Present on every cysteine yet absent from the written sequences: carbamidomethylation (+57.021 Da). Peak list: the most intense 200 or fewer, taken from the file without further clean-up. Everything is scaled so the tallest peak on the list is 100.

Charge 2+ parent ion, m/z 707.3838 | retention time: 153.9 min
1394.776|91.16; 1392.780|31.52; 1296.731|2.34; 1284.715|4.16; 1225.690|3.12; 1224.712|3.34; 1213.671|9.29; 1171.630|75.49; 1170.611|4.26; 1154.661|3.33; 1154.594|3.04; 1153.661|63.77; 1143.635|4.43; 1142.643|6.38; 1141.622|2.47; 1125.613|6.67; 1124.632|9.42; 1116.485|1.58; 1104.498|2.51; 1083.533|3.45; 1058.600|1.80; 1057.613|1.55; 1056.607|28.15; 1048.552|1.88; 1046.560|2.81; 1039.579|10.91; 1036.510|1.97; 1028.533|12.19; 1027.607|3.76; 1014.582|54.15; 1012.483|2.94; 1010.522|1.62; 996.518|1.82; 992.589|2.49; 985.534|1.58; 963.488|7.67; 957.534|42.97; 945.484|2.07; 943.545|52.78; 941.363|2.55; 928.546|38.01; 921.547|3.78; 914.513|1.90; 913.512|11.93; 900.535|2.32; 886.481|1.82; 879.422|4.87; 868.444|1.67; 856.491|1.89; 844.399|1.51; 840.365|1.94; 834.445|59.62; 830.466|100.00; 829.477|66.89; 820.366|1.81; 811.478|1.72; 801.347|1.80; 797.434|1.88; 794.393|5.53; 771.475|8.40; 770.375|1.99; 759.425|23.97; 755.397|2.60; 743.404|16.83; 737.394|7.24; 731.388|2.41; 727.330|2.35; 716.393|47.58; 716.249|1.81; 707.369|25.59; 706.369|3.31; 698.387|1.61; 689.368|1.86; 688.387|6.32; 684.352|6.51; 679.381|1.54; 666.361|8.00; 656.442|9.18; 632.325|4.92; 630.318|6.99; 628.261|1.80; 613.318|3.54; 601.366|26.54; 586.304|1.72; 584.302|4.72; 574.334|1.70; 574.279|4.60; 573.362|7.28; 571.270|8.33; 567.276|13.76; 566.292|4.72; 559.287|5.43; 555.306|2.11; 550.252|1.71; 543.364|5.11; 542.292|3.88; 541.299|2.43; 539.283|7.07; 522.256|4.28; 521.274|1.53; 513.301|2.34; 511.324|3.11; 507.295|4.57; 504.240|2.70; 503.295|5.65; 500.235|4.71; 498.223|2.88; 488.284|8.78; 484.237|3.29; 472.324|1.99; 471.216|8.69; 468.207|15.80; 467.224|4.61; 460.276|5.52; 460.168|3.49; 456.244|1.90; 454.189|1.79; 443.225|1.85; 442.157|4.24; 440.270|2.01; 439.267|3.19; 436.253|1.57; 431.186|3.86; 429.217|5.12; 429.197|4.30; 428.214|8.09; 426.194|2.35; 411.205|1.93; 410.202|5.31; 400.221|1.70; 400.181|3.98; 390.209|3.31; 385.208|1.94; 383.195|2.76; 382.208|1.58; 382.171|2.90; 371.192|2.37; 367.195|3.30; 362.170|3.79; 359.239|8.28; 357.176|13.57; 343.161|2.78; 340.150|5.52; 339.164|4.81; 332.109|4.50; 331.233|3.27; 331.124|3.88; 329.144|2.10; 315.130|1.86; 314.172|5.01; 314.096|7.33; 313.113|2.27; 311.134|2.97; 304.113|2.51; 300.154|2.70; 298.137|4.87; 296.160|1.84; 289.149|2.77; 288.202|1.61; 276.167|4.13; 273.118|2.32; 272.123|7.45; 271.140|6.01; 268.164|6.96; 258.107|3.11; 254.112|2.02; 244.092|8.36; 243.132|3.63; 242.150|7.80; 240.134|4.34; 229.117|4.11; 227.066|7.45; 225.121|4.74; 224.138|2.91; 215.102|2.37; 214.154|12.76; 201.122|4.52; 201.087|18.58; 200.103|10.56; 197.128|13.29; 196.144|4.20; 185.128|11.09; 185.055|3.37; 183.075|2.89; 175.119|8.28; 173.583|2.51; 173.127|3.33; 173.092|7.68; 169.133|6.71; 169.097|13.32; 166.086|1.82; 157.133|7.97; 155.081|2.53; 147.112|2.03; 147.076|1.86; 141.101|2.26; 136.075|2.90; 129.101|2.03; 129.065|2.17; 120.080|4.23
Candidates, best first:
1. AEAQAIAADIEALK, probability 0.99
Monoisotopic mass: 1412.7511 Da
Mass error: +1.4 ppm
Bonds covered: 11 of 13
Order not fixed by the main ion series: A1-E2, A12-L13
Peaks accounted for:
m/z 129.101: y(1)-H2O
m/z 147.112: y(1)
m/z 173.092: a(2)
m/z 183.075: b(2)-H2O
m/z 201.087: b(2)
m/z 254.112: b(3)-H2O
m/z 258.107: int. AAD
m/z 271.140: int. AQA
m/z 272.123: b(3)
m/z 296.160: int. IEA-H2O
m/z 300.154: int. ADI
m/z 311.134: int. EAQ-H2O
m/z 314.172: int. IEA
m/z 329.144: int. EAQ
m/z 331.233: y(3)
m/z 371.192: int. IAAD
m/z 382.171: b(4)-H2O
m/z 400.181: b(4)
m/z 429.197: int. ADIE
m/z 443.225: a(5)
m/z 454.189: b(5)-NH3
m/z 460.276: y(4)
m/z 471.216: b(5)
m/z 566.292: b(6)-H2O
m/z 567.276: b(6)-NH3
m/z 573.362: y(5)
m/z 584.302: b(6)
m/z 688.387: y(6)
m/z 759.425: y(7)
m/z 830.466: y(8)
m/z 943.545: y(9)
m/z 1014.582: y(10)
m/z 1083.533: b(11)
m/z 1124.632: y(11)-H2O
m/z 1125.613: y(11)-NH3
m/z 1142.643: y(11)
m/z 1213.671: y(12)

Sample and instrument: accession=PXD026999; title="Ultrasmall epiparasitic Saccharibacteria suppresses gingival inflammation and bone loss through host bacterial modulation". Sample origin: Schaalia odontolytica. Experimental condition: material: cell wall; medium: brain heart infusion (BHI) broth; time: 24 h growth; extract: mutanolysin-released cell wall proteins. Proteins were proteolysed with trypsin. These spectra were measured on Orbitrap Fusion.